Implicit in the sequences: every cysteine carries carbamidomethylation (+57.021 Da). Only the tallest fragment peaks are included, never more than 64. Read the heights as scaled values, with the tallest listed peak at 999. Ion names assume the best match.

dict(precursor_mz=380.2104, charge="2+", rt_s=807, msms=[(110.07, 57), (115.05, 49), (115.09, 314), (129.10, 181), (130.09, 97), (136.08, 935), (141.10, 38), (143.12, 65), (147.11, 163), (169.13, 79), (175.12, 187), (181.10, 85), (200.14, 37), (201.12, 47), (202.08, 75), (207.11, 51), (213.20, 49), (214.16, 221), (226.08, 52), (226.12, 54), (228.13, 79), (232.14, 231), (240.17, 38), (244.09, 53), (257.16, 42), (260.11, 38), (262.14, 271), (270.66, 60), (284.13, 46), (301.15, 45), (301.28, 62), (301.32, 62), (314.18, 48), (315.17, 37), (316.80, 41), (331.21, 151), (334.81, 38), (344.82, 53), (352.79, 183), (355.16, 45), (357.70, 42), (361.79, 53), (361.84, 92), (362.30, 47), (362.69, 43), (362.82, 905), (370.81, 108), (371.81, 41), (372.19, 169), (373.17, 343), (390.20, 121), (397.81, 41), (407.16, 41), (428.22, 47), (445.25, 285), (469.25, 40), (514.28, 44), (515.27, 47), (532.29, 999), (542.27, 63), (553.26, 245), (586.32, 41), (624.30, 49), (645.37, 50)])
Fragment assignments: y1 +R at 175.12 | y2 +G at 232.14 | y3 +V at 331.21 | y4 +N at 445.25 | y5 +S at 532.29 | y6 +L at 645.37 | b2 +GG at 115.05 | b3 +L at 228.13 | b4 +S at 315.17 | y3-NH3 at 314.18 | y4-NH3 at 428.22 | y5-H2O at 514.28 | a3 at 200.14 | internal SNV at 301.15 | internal GLSN at 372.19
Proposed peptides:
1. GGLSNVGR, almost certain, 99%
Modified residues: none
Error: +3.6 ppm
Explained intensity: 29%
Protein: Vitrin (VIT, Q6UXI7)
Residues: 367-374
Species: Homo sapiens
Order taken from the database: none

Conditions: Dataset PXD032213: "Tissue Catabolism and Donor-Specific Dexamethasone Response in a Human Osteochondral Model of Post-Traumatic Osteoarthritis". The biological source of the sample is Homo sapiens. Sample conditions: material: articular cartilage; clinical group: normal (Collins grade 0-1); treatment: no treatment; time: 21 days culture; medium: low-glucose phenol red-free DMEM. Digestion: trypsin. Tandem mass spectra were obtained on Q Exactive HF-X by means of HCD fragmentation.